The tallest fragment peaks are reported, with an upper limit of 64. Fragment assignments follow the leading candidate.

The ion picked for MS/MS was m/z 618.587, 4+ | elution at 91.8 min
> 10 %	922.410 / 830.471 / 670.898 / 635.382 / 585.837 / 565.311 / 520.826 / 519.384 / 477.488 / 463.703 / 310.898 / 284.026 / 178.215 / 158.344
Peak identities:
585.837: y9++
635.382: y10++
670.898: y11++
830.471: y5
Assignment: VTFLC(cam)GDAGPLAVGAVIYHK(gg)LR [toss-up, 60%]

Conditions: Sample organism: Homo sapiens. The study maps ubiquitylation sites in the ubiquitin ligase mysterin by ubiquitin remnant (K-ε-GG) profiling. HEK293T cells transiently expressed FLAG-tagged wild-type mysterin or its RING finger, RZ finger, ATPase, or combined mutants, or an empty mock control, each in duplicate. Experimental condition: strain: HEK293T; material: cells; extract: K-ε-GG ubiquitin remnant peptide enrichment. The protease here was trypsin. Mass spectrometer: Orbitrap Fusion Lumos. Fragmentation method: HCD.